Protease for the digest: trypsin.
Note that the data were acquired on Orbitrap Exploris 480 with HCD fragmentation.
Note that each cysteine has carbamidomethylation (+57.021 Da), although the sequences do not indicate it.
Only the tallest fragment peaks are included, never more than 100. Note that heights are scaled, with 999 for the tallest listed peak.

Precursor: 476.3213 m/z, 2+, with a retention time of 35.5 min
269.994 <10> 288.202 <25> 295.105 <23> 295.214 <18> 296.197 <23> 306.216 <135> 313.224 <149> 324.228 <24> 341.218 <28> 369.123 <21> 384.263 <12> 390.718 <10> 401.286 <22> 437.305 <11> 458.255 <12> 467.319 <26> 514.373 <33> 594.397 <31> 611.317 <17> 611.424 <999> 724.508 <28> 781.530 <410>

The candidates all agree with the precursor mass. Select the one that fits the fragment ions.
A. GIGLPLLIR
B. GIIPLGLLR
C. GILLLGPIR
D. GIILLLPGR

Which one? A, GIGLPLLIR. Looking at matched b and y ions, we get 8 for A, 3 for B, 2 for C and 1 for D.

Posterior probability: 99%
Identified fragments:
288.202: y2+
401.286: y3+
514.373: y4+
611.424: y5+
306.216: y5++
724.508: y6+
781.530: y7+
341.218: b4+
384.263: y3-NH3+
594.397: y5-NH3+
313.224: a4+
467.319: p-H2O++
324.228: int(LPL)